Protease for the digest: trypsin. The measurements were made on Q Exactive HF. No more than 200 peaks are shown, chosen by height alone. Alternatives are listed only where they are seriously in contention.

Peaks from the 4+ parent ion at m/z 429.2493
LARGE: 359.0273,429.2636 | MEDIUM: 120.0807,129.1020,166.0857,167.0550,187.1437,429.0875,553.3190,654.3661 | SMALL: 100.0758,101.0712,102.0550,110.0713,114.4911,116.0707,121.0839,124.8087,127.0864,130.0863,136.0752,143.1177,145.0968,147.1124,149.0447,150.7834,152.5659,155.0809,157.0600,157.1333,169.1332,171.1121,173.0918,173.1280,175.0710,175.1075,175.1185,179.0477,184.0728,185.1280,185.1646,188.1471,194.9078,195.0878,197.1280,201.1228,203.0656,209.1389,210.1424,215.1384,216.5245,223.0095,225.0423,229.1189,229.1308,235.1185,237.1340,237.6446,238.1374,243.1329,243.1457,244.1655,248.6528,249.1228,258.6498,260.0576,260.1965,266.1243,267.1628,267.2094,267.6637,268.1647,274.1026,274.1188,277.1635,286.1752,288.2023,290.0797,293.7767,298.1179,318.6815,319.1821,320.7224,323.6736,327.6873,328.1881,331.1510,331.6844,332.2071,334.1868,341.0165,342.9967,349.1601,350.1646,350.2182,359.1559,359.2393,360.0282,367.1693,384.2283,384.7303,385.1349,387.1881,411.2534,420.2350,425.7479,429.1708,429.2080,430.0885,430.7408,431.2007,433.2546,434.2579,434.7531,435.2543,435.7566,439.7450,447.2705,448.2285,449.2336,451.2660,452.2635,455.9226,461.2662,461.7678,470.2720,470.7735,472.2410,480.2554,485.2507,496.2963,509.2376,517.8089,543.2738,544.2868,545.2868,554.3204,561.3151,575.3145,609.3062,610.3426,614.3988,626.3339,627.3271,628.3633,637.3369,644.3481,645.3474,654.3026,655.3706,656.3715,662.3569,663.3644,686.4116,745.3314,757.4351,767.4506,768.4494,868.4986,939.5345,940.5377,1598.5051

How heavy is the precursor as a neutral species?
That works out to 1712.968 Da: (m/z − 1.00728) × 4.

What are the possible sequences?
NPHVITIATLTGHAIR
Conf.: 99%

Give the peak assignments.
{"110.0713": "H immonium", "175.1185": "y1", "248.6528": "y4^2+", "266.1243": "GHA internal", "268.1647": "TIA-H2O internal", "277.1635": "y5^2+", "286.1752": "TIA internal", "288.2023": "y2", "318.6815": "y6-H2O^2+", "319.1821": "y6-H2O^2+ M+1", "327.6873": "y6^2+", "328.1881": "y6^2+ M+1", "331.1510": "b3-H2O", "331.6844": "b6^2+", "334.1868": "PHV internal", "349.1601": "b3", "350.1646": "b3 M+1", "350.2182": "HVI internal", "359.2393": "y3", "367.1693": "TGHA internal", "384.2283": "y7^2+", "384.7303": "y7^2+ M+1", "420.2350": "a4", "425.7479": "y8-H2O^2+", "431.2007": "b4-NH3", "434.7531": "y8^2+", "435.2543": "y8^2+ M+1", "435.7566": "y8^2+ M+2", "447.2705": "PHVI internal", "448.2285": "b4", "449.2336": "b4 M+1", "451.2660": "HVIT internal", "461.2662": "y9-H2O^2+", "461.7678": "y9-H2O^2+ M+1", "470.2720": "y9^2+", "470.7735": "y9^2+ M+1", "496.2963": "y4", "517.8089": "y10-H2O^2+", "544.2868": "b5-NH3", "545.2868": "b5-NH3 M+1", "553.3190": "y5", "554.3204": "y5 M+1", "561.3151": "b5", "637.3369": "y6-NH3", "644.3481": "b6-H2O", "645.3474": "b6-H2O M+1", "654.3661": "y6", "655.3706": "y6 M+1", "656.3715": "y6 M+2", "662.3569": "b6", "663.3644": "b6 M+1", "757.4351": "b7-H2O", "767.4506": "y7", "768.4494": "y7 M+1", "868.4986": "y8", "939.5345": "y9", "940.5377": "y9 M+1"}

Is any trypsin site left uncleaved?
None.